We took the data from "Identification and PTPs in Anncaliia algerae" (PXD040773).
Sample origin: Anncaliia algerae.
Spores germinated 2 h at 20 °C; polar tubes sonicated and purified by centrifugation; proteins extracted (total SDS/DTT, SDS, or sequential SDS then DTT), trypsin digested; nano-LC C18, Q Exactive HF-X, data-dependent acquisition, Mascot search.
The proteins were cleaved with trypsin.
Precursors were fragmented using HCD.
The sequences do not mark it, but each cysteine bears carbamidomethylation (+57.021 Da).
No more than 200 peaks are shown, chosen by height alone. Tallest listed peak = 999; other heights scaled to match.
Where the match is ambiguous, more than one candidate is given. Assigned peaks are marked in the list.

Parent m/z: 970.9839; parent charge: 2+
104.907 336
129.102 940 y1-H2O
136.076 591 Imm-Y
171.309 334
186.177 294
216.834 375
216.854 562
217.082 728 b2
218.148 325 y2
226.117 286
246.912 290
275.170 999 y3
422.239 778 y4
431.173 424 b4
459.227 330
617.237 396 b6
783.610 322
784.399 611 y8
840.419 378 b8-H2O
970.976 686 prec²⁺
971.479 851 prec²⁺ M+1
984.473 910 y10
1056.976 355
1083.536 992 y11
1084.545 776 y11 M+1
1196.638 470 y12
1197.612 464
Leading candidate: TDVDADKIVAEGAAYFGAK
Match probability: 0.99
PTMs: none; Elemental formula: C86H133N21O30; Calculated monoisotopic mass: 1939.9527 Da; Backbone bonds with an ion: 10 of 18; Source protein: Chaperone DnaK (H312_03534, A0A059EWH9); Order not shown by the fragments: T1-D2, V3-D4, A5-D6, A10-E11, G12-Y15, A18-K19